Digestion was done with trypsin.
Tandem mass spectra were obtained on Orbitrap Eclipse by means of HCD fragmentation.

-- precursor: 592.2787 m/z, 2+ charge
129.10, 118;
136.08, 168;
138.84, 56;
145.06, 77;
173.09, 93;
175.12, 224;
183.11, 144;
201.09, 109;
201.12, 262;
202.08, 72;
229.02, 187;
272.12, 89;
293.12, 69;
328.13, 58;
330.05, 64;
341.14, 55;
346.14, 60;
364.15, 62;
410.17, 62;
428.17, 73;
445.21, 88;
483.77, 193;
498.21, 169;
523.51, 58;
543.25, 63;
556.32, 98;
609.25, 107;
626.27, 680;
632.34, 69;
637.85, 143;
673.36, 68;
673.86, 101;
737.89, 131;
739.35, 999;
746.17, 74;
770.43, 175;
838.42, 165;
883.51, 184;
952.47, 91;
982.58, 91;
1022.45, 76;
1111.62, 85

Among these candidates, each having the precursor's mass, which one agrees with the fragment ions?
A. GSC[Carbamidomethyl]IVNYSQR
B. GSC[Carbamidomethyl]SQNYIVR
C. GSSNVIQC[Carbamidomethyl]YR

Candidate C: GSSNVIQC[Carbamidomethyl]YR.

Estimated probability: 0.99
What each peak is: y1 175.12 | y3 498.21 | y4 626.27 | y5 739.35 | y6 838.42 | y7 952.47 | b2 145.06 | b4 346.14 | b5 445.21 | y4-NH3 609.25 | b4-H2O 328.13 | b5-NH3 428.17 | internal SN 202.08 | imm Y 136.08